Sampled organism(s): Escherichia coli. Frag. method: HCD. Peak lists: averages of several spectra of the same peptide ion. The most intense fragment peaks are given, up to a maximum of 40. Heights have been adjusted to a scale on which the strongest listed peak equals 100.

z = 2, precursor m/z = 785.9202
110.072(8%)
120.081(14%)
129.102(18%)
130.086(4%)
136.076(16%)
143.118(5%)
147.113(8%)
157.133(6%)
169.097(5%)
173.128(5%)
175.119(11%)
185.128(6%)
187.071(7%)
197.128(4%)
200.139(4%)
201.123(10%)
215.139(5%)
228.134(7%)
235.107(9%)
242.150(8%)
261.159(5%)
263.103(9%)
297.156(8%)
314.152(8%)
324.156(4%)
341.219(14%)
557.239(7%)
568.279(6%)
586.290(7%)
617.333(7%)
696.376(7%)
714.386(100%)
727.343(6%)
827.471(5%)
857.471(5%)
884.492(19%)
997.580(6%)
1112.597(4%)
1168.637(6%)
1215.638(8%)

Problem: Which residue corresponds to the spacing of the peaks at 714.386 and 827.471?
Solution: A gap of 113.085 fits leucine or isoleucine (L/I), residue mass 113.084.

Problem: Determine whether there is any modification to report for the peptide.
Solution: No.

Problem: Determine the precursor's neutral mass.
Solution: 1569.826 Da. Working: subtract the proton mass 1.00728 from the m/z, then multiply by 2.

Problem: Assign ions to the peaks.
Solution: 129.102 is y1-H2O+ | 130.086 is y1-NH3+ | 147.113 is y1+ | 173.128 is a2+ | 200.139 is int(NL-CO) | 201.123 is b2+ | 228.134 is int(NL) | 314.152 is b3-H2O+ | 324.156 is int(PPE) | 557.239 is b6-NH3+ | 568.279 is int(PPELM) | 617.333 is y5+ | 696.376 is y6-H2O+ | 714.386 is y6+ | 727.343 is b8-NH3+ | 827.471 is y7+ | 884.492 is y8+ | 997.580 is y9+ | 1168.637 is y11+

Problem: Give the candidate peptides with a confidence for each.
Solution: ISMAGNLGIPPELMK
Confidence: 99%
Alternative assignments: none found